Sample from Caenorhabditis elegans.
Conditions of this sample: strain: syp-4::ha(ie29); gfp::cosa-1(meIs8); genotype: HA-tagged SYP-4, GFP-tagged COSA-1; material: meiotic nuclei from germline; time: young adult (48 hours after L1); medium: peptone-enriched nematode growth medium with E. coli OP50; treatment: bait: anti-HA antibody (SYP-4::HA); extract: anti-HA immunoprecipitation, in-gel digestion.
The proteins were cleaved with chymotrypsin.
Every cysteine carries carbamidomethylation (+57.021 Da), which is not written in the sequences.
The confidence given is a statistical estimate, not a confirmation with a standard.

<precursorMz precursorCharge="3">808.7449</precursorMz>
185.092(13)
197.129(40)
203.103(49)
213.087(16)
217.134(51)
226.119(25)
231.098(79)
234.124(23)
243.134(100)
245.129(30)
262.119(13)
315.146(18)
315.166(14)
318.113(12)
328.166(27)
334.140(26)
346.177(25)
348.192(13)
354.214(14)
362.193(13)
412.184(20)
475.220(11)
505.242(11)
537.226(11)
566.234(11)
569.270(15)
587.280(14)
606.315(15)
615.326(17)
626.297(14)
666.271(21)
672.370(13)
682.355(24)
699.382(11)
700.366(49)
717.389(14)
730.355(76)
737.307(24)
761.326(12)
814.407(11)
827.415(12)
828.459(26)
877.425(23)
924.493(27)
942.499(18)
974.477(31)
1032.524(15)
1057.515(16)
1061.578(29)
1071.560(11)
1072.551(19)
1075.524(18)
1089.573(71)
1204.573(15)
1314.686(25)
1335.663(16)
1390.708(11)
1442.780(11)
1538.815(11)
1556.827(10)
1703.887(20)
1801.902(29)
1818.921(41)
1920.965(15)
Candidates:
1. KDANGTIKNFPGAKNFDPFTEL [high]
Error: +0.3 ppm | Matched intensity: 69% | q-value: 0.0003 | Precursor neutral mass: 2423.213 Da
Fragment annotation: 185.092 -> internal-DP-CO; 203.103 -> internal-TE-CO; 213.087 -> internal-DP; 217.134 -> internal-FP-CO; 226.119 -> b2-H2O; 231.098 -> internal-TE; 234.124 -> internal-NF-CO; 243.134 -> y2-H2O; 245.129 -> internal-FP; 262.119 -> internal-NF; 315.166 -> b3; 328.166 -> internal-PFT-H2O; 346.177 -> internal-PFT; 354.214 -> internal-PGAK; 362.193 -> y3; 412.184 -> b4-NH3; 475.220 -> internal-PFTE; 505.242 -> internal-KNFD; 569.270 -> b6-H2O; 587.280 -> b6; 606.315 -> y5; 615.326 -> internal-PGAKNF; 672.370 -> a7; 682.355 -> b7-H2O; 700.366 -> b7; 828.459 -> b8; 924.493 -> b9-H2O; 942.499 -> b9; 1061.578 -> a10; 1071.560 -> b10-H2O; 1072.551 -> b10-NH3; 1089.573 -> b10; 1314.686 -> b13; 1335.663 -> y12; 1442.780 -> b14; 1538.815 -> b15-H2O; 1556.827 -> b15; 1703.887 -> b16; 1801.902 -> b17-NH3; 1818.921 -> b17